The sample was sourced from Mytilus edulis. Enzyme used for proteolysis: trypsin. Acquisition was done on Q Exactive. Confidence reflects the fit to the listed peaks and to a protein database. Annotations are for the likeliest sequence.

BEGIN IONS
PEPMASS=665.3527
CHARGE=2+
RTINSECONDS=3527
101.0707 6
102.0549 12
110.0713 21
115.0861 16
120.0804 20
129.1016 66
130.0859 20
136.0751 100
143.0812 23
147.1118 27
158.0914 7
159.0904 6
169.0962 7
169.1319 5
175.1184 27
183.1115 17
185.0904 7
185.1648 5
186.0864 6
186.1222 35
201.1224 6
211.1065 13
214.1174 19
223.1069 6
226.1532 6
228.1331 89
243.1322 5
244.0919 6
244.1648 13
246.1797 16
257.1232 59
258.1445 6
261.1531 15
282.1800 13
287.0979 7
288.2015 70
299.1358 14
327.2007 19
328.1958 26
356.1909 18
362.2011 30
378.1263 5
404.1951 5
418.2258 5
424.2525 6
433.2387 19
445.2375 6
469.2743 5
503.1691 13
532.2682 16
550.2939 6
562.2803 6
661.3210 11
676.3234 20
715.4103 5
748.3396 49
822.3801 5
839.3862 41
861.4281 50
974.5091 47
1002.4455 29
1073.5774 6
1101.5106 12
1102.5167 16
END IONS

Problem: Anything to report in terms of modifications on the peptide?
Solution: No, there is none to report.

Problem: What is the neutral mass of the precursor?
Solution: From (m/z − 1.00728) × 2 we get 1328.691 Da.

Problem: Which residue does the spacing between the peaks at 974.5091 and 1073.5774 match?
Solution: Gap 99.0683: valine (V), residue mass 99.0684.

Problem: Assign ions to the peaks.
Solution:
102.0549  imm(E)
115.0861  a2
129.1016  y1-H2O
130.0859  y1-NH3
143.0812  b2
147.1118  y1
246.1797  y2
257.1232  b3
287.0979  NGD internal
328.1958  a4
356.1909  b4
418.2258  y4
469.2743  b5
532.2682  y5
748.3396  y7
861.4281  y8
974.5091  y9
1073.5774  y10

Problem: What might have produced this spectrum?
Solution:
#1 AANVLLSENGDVK: 0.99
Looks chimeric with: INVYYNEATGGK, 2+, precursor 664.82. Ions: b2 228.1331, y3 261.1531, b3 327.2007, y4 362.2011, y5 433.2387, y6 562.2803, y7 676.3234, y8 839.3862, y9 1002.4455, y10 1101.5106